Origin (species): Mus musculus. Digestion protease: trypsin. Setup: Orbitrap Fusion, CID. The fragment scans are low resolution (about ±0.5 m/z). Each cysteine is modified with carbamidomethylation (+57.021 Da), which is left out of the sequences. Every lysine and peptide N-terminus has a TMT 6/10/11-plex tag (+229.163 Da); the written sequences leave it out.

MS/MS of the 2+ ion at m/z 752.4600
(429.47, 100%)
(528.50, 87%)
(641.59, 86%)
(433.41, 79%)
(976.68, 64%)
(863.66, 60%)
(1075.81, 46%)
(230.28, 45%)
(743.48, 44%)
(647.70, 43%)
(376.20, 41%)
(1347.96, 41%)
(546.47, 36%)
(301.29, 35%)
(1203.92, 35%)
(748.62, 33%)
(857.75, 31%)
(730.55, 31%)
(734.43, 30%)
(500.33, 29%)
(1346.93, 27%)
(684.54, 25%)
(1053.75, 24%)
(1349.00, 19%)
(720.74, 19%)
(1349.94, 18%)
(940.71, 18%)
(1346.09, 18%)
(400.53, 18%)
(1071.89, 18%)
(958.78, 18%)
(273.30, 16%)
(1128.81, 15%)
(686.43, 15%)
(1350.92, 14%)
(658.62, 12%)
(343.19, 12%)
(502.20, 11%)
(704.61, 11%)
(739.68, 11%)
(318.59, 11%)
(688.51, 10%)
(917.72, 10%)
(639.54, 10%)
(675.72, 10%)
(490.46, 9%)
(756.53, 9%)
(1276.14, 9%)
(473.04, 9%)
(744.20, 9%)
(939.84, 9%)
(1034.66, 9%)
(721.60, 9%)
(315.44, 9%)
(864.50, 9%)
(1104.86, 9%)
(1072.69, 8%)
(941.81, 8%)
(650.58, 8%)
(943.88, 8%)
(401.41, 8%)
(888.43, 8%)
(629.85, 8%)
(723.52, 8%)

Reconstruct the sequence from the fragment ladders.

The precursor m/z of 752.4600 at charge 2+ translates to a neutral mass of 1502.905 Da.

y series, read from the C-terminus, starting from water plus a proton (19.018):
y1 376.20: +357.18 = K(+229.16)
y2 433.41: +57.21 = G
y3 546.47: +113.06 = L/I
y4 647.70: +101.23 = T
y5 748.62: +100.92 = T
y6 863.66: +115.04 = D
y7 976.68: +113.02 = L/I
y8 1075.81: +99.13 = V
y9 1203.92: +128.11 = Q
Going from the last y ion to the whole peptide (MH+): 299.99 = A with the terminal +229.16

The b series goes from the N-terminus, and its starting value is a proton (1.007):
b1 301.29: +300.28 = A with the terminal +229.16
b2 429.47: +128.18 = Q
b3 528.50: +99.03 = V
b4 641.59: +113.09 = L/I
b5 756.53: +114.94 = D
b6 857.75: +101.22 = T
b7 958.78: +101.03 = T
b8 1071.89: +113.11 = L/I
b9 1128.81: +56.92 = G
Delta (MH+ - H2O - last b): 357.09 = K(+229.16)

The peptide that matches is AQVIDTTIGK, with a calculated mass of 1502.907 Da. Caveat: nothing in these steps tells L from I.

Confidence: 0.99
Identified fragments: a1 = 273.30; b1 = 301.29; y1 = 376.20; b2 = 429.47; y2 = 433.41; a3 = 500.33; b3 = 528.50; y3 = 546.47; y4-H2O = 629.85; b4 = 641.59; y4 = 647.70; b5-NH3 = 739.68; prec-H2O^2 = 743.48; y5 = 748.62; b5 = 756.53; b6 = 857.75; y6 = 863.66; y6 iso1 = 864.50; b7-H2O = 940.71; b7-H2O iso1 = 941.81; b7 = 958.78; y7 = 976.68; b8-H2O = 1053.75; b8 = 1071.89; y8 = 1075.81; b9 = 1128.81; y9 = 1203.92